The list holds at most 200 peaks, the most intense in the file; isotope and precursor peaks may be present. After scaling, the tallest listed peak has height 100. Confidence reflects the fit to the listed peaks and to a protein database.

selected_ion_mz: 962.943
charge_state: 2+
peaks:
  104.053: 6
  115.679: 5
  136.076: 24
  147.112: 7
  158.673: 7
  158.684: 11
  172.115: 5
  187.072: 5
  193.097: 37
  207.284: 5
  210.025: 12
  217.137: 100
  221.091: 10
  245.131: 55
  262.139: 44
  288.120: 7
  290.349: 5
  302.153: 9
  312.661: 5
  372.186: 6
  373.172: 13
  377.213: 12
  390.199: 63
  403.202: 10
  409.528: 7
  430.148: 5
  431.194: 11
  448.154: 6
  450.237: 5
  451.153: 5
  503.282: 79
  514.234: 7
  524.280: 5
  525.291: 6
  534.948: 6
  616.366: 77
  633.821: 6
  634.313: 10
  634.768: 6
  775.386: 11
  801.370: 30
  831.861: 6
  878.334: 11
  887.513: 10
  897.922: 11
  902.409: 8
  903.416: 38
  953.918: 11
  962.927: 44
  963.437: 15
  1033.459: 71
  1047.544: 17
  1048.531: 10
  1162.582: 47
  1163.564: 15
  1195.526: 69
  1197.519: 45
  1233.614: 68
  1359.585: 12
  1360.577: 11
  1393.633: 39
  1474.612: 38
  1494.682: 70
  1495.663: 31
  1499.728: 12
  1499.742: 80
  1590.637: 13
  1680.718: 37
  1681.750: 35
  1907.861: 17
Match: MLGETC(cam)ADC(cam)GTILLQDK
Match confidence: 99%
PTMs: carbamidomethylation on C6 and carbamidomethylation on C9; Molecular formula: C78H133N21O29S3; Bond coverage: 13 of 16
Peak annotations: a(2) = 217.137, y(4) = 503.282, y(5) = 616.366, y(13) = 1494.682, y(11) = 1233.614, y(3) = 390.199, b(2) = 245.131, y(10) = 1162.582, y(2) = 262.139, y(12) = 1393.633, y(9) = 1047.544, y(3)-NH3 = 373.172, b(4) = 431.194, b(8) = 878.334, a(4) = 403.202, y(8) = 887.513, b(3) = 302.153, b(5)-H2O = 514.234, y(1) = 147.112, int. GET = 288.120, y(15)-H2O^2 = 831.861, y(3)-H2O = 372.186, M immonium = 104.053, y(9)^2 = 524.280, int. GE = 187.072

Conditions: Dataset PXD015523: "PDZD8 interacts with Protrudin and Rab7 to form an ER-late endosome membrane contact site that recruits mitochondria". The material is from Homo sapiens. The sample: strain: HCT116; material: cells; treatment: DSP crosslinking; extract: immunoprecipitation, on-bead tryptic digest. Proteins were cut into peptides with trypsin. Acquisition was done on Q Exactive Plus. Multiply charged fragments may be listed at their singly charged m/z, since the data were charge-deconvoluted.